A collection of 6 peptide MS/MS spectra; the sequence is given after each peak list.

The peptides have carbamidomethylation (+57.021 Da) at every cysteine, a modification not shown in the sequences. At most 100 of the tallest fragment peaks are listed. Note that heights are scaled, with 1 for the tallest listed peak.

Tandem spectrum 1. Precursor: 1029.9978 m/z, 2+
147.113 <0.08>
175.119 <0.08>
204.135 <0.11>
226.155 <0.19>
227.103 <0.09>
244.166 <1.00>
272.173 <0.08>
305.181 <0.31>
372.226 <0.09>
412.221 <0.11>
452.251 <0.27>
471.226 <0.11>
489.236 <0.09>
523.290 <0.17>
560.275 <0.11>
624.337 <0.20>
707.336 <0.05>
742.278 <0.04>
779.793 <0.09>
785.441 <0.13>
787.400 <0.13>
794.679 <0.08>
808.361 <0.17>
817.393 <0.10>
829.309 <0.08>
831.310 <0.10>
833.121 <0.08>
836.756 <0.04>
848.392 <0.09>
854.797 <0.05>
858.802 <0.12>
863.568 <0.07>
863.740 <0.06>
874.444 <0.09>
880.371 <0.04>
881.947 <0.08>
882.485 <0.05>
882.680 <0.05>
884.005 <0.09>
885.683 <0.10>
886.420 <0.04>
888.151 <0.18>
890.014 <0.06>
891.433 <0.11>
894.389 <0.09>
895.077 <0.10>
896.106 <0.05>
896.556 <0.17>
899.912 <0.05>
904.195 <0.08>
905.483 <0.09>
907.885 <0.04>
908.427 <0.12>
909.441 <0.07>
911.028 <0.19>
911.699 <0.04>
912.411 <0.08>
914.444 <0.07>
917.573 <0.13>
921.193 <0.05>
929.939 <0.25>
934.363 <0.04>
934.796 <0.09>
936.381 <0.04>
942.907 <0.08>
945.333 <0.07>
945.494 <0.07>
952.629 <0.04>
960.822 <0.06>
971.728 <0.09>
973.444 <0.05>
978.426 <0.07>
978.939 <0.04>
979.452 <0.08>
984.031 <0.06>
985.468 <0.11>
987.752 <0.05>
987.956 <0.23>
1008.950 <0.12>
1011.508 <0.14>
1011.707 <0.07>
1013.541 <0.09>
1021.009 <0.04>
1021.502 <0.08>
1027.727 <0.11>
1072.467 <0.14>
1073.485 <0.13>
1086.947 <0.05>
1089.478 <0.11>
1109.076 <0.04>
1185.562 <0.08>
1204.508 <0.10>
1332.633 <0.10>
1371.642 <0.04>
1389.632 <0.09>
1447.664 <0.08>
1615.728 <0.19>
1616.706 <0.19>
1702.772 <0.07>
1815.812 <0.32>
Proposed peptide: LSPEGKDFLSHCLESDPK
Conf.: 0.99
Matched intensity: 29% | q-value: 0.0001
Assignments: y1+ (147.113), y2-H2O+ (226.155), y2+ (244.166), internal PEGK (412.221), y14-NH3++ (808.361), y7+ (848.392), b8+ (874.444), b16-NH3++ (899.912), b16++ (908.427), y16++ (929.939), y17++ (973.444), y9+ (1072.467), y10+ (1185.562), y11+ (1332.633), b12+ (1371.642), y12+ (1447.664), y14-NH3+ (1615.728), b16+ (1815.812)

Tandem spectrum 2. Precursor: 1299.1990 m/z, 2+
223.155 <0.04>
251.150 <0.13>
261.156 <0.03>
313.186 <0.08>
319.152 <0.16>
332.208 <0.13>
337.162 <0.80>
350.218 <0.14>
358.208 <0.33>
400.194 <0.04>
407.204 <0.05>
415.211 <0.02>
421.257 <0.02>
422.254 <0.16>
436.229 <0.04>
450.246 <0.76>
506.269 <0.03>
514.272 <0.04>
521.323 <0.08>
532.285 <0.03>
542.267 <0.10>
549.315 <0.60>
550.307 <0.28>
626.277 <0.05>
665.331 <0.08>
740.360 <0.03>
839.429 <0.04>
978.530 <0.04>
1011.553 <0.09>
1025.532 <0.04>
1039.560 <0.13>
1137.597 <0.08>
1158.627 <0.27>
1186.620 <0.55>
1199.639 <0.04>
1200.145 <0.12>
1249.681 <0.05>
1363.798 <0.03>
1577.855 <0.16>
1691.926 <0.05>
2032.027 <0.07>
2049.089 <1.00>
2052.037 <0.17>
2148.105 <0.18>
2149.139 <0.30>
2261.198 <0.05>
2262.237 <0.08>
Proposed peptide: AQHIVPCTISQLLSATLVDEVFR
Conf.: 0.90
Matched intensity: 60% | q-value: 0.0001
Assignments: internal HI-CO (223.155), internal HI (251.150), b3-H2O+ (319.152), b3+ (337.162), internal HIV (350.218), y3+ (421.257), a4+ (422.254), b4+ (450.246), a5+ (521.323), b5-NH3+ (532.285), b5+ (549.315), y4+ (550.307), y5+ (665.331), y8+ (978.530), y21++ (1199.639), y11+ (1249.681), y14+ (1577.855), y18-NH3+ (2032.027), y18+ (2049.089), y20+ (2261.198)

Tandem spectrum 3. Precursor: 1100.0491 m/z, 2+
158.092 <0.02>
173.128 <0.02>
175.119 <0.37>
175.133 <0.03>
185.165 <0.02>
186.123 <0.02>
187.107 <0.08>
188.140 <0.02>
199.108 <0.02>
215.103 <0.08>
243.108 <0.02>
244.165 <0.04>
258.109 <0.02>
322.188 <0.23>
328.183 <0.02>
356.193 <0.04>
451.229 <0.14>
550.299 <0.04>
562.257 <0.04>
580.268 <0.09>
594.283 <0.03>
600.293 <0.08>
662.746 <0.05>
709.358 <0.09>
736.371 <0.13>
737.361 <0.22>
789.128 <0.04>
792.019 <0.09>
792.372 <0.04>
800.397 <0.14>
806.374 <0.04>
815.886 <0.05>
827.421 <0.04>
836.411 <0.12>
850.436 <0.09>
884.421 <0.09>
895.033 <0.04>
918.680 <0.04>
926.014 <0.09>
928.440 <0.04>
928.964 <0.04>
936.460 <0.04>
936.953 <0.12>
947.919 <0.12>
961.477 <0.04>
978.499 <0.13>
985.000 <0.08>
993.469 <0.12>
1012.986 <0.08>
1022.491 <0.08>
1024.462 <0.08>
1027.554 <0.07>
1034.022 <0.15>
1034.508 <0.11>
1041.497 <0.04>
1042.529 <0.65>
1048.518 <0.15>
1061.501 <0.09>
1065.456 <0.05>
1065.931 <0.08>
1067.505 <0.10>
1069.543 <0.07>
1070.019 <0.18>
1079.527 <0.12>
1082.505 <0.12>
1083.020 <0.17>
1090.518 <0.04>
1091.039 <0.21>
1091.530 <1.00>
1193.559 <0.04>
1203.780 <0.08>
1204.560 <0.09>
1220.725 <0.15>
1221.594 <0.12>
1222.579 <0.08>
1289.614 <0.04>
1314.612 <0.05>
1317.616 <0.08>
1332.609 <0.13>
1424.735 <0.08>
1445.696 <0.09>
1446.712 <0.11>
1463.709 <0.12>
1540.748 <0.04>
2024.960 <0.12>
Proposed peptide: DVLSNAHIQNELEREFER
Conf.: 0.99
Matched intensity: 58% | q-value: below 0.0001
Assignments: y1-NH3+ (158.092), y1+ (175.119), a2+ (187.107), b2+ (215.103), internal QN (243.108), internal AHI (322.188), b3+ (328.183), internal IQN (356.193), y3+ (451.229), y4-H2O+ (562.257), y4+ (580.268), b6+ (600.293), a7+ (709.358), y5+ (736.371), b7+ (737.361), y12++ (800.397), b8+ (850.436), y14-NH3++ (884.421), y15++ (936.460), b9-NH3+ (961.477), b9+ (978.499), b17++ (1012.986), y17-NH3++ (1034.022), y17++ (1042.529), y8-NH3+ (1090.518), p-H2O++ (1091.039), p-NH3++ (1091.530), b11-NH3+ (1204.560), b11+ (1221.594), y10-NH3+ (1332.609), b13-H2O+ (1445.696), b13+ (1463.709), b17+ (2024.960)

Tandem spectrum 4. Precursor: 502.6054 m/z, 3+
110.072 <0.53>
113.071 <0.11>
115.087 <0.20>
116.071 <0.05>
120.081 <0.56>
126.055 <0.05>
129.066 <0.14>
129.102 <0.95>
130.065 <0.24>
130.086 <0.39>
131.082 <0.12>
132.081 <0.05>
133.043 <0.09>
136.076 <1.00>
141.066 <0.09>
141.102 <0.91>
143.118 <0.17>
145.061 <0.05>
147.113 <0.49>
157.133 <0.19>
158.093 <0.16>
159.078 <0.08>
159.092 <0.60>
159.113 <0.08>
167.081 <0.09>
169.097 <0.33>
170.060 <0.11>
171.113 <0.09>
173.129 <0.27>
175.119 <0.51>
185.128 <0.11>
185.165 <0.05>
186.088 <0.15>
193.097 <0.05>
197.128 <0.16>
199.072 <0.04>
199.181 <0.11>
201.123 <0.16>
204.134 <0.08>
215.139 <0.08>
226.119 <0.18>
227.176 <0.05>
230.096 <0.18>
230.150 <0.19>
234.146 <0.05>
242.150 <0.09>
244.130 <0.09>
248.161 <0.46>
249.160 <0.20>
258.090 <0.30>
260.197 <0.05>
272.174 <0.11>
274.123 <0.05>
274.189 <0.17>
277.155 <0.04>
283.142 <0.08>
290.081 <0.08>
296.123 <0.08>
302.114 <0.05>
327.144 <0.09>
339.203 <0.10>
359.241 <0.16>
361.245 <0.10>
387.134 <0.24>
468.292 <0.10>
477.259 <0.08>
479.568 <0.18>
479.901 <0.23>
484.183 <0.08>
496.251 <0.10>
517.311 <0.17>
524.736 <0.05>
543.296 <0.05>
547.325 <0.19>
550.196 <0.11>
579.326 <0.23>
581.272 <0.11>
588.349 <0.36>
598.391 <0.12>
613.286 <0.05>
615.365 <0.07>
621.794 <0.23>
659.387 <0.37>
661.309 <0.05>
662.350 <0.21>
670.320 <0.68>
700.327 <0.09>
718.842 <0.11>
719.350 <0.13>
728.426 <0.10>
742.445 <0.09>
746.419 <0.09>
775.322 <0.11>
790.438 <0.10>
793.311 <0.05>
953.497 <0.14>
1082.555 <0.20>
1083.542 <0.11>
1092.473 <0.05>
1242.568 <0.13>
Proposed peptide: QISGQYSGSPQLLK
Conf.: 0.90
Matched intensity: 18% | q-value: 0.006
Assignments: y1-H2O+ (129.102), y1-NH3+ (130.086), imm(Y) (136.076), y1+ (147.113), b2+ (242.150), y2+ (260.197), b5-H2O+ (496.251), y5+ (598.391), y7+ (742.445)

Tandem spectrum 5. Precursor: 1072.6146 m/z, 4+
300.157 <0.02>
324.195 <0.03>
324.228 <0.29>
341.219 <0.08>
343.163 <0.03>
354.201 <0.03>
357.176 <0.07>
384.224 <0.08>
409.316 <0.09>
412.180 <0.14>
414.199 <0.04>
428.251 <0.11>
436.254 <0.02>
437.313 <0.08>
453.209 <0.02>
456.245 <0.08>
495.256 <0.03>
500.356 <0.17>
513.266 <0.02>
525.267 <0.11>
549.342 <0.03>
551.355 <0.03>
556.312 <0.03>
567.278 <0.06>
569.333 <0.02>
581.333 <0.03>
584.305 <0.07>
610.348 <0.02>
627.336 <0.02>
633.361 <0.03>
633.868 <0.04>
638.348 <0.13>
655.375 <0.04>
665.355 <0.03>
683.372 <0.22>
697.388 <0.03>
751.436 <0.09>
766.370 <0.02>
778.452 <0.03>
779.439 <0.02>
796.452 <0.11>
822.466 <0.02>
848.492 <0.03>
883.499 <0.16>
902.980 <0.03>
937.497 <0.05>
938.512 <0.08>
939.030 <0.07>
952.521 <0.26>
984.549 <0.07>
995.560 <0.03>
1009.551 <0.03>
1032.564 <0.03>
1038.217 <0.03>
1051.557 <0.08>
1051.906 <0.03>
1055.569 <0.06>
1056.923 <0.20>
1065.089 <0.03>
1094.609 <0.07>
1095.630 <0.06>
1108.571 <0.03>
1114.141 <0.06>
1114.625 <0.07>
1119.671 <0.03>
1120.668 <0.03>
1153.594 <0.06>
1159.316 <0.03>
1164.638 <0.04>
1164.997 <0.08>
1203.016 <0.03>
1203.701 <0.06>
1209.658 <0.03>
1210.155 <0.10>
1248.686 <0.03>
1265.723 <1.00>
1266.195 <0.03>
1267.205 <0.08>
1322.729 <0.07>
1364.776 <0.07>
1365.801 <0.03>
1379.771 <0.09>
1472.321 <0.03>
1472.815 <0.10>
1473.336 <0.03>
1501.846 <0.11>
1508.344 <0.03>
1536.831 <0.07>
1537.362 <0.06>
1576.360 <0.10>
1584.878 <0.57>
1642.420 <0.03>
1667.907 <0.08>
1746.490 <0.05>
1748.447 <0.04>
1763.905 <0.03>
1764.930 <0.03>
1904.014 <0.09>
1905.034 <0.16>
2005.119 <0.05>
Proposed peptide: GIEGVQVIPLIPGAGEIIIADNIIKFDHVPLATPNGDVLIR
Conf.: 0.90
Matched intensity: 64%
Assignments: b3+ (300.157), internal IPL (324.228), internal QVI (341.219), internal DNI (343.163), b4+ (357.176), internal GVQV (384.224), internal PGAGE (412.180), internal EGVQ (414.199), a5+ (428.251), internal IPLI (437.313), b5+ (456.245), y4+ (500.356), internal PGAGEI (525.267), internal PLIPGA (549.342), a6+ (556.312), b6-NH3+ (567.278), b6+ (584.305), y12++ (633.361), y12++ 13C (633.868), y6-NH3+ (655.375), b7-H2O+ (665.355), b7+ (683.372), y14++ (751.436), b8-H2O+ (778.452), b8-NH3+ (779.439), b8+ (796.452), y8+ (883.499), y9+ (984.549), y10+ (1055.569), y30+++ (1056.923), y31+++ (1094.609), b11+ (1119.671), b11+ 13C (1120.668), y33+++ (1164.638), y22++ (1209.658), y12-NH3+ (1248.686), y12+ (1265.723), y23++ (1266.195), y24++ (1322.729), y13+ (1364.776), y27++ (1472.321), y27++ 13C (1472.815), y14+ (1501.846), y30-NH3++ (1576.360), y30++ (1584.878), y33++ (1746.490), y18+ (2005.119)

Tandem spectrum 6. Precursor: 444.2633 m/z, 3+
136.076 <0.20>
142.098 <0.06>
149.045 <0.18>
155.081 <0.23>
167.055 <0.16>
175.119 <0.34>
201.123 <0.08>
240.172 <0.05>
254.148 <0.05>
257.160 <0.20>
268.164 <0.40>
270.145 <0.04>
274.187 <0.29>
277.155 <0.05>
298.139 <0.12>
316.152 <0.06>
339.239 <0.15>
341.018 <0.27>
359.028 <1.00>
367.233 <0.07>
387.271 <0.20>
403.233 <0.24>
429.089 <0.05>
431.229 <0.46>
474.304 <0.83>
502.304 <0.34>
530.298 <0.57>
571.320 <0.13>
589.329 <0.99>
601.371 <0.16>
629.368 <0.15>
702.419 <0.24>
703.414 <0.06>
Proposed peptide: VPGLYVIDSIVR
Conf.: 0.99
Matched intensity: 75% | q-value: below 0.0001
Assignments: imm(Y) (136.076), internal PG (155.081), y1+ (175.119), internal SI (201.123), b3+ (254.148), y2-NH3+ (257.160), internal PGL (268.164), y2+ (274.187), internal LY (277.155), internal IDS-H2O (298.139), internal IDS (316.152), a4+ (339.239), b4+ (367.233), y3+ (387.271), internal PGLY (431.229), y4+ (474.304), a5+ (502.304), b5+ (530.298), y5-H2O+ (571.320), y5+ (589.329), a6+ (601.371), b6+ (629.368), y6+ (702.419)

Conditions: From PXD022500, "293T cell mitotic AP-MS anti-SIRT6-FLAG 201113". The sample analysed here came from Homo sapiens. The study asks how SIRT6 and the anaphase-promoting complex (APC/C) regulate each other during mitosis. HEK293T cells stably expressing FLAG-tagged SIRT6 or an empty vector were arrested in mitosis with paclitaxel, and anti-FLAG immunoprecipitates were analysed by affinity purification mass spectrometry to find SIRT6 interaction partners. Sample conditions: strain: HEK293T; material: cells; treatment: paclitaxel (mitotic arrest); time: mitosis; medium: DMEM with 10% fetal bovine serum; extract: anti-FLAG immunoprecipitation, in-gel digest. Digest: trypsin. Instrument used: Q Exactive HF. Fragmentation used: HCD.